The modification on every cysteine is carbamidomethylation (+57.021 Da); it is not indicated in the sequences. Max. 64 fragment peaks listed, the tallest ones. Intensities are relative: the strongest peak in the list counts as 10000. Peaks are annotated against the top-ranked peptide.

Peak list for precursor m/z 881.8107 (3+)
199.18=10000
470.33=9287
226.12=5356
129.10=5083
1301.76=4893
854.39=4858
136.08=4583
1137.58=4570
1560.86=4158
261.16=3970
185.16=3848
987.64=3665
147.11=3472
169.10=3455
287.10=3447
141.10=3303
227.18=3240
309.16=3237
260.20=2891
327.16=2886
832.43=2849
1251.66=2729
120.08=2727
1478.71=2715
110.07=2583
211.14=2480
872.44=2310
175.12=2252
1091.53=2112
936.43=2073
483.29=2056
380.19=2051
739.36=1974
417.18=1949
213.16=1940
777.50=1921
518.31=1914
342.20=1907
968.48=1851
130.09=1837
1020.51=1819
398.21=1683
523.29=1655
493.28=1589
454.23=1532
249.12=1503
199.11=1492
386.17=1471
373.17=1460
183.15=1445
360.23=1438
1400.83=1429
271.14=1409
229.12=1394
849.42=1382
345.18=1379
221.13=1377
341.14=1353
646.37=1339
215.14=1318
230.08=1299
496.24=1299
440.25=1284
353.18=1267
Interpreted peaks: 110.07 [imm H] | 129.10 [y1-H2O] | 130.09 [y1-NH3] | 147.11 [y1] | 199.18 [a2] | 227.18 [b2] | 260.20 [y2] | 271.14 [internal NGV] | 287.10 [internal DNG] | 342.20 [b3] | 373.17 [internal GSDL] | 386.17 [internal DNGV] | 470.33 [y4] | 496.24 [b5-NH3] | 518.31 [internal PLHAV] | 739.36 [b8-NH3] | 777.50 [y7] | 854.39 [b9-NH3] | 987.64 [y9] | 1301.76 [y12] | 1400.83 [y13] | 1560.86 [y14]
Possible peptides:
#1 IIDNGVGSDLVCVGEQPLHAVPLLK, probability 90%
Modifications: only the fixed ones; Elemental formula: C117H195N31O36S; Calculated mass: 2642.4102 Da; Precursor error: +0.0 ppm; Matched intensity: 44%; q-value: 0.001

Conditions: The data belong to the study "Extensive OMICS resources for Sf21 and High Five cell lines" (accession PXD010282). The study covers Spodoptera frugiperda and Trichoplusia ni. Proteins were subjected to digestion with trypsin. Where isotope peaks gave a fragment's charge, it was converted to its singly charged m/z.